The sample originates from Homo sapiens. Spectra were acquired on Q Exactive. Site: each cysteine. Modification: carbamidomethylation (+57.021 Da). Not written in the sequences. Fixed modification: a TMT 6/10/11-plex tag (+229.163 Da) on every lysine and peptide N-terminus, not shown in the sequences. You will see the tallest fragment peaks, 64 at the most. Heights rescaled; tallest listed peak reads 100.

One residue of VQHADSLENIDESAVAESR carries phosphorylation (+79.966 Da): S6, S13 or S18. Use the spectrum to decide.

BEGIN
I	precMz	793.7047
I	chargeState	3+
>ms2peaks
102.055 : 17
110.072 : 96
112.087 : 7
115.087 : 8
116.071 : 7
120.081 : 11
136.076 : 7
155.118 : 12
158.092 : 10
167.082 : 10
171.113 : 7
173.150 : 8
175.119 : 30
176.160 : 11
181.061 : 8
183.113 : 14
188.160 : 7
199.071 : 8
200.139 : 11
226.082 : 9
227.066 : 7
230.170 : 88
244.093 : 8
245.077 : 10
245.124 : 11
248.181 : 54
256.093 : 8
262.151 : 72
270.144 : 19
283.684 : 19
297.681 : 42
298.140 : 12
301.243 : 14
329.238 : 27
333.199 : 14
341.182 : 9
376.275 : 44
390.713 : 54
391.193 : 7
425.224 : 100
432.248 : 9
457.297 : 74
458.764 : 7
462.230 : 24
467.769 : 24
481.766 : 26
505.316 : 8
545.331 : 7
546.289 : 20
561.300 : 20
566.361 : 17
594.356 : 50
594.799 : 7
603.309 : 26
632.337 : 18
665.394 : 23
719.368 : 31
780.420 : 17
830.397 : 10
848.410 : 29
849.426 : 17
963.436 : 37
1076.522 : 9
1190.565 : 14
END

With the modification at S6, the peptide reads VQHADS(+79.97)LENIDESAVAESR. Agreement with y7+ at 719.368, y8+ at 848.410 and y9+ at 963.436 is found for S6 but not for S13. Compatible with y2+ at 262.151, y7+ at 719.368 and y9+ at 963.436: S6. Not compatible: S18.

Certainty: confident, 99%
Peak assignments:
175.119,y1+
262.151,y2+
391.193,y3+
462.230,y4+
561.300,y5+
632.337,y6+
719.368,y7+
848.410,y8+
963.436,y9+
1076.522,y10+
1190.565,y11+
329.238,b1+
457.297,b2+
594.356,b3+
297.681,b3++
665.394,b4+
333.199,b4++
780.420,b5+
390.713,b5++
158.092,y1-NH3+
245.124,y2-NH3+
830.397,y8-H2O+
425.224,b6-H3PO4++
481.766,b7-H3PO4++
546.289,b8-H3PO4++
603.309,b9-H3PO4++
301.243,a1+
566.361,a3+
171.113,internal-AV
226.082,internal-EN-H2O
227.066,internal-DE-H2O
244.093,internal-EN
245.077,internal-DE
102.055,imm. E
110.072,imm. H
112.087,imm. R-NH3
230.170,whole tag
849.426,y8+ iso1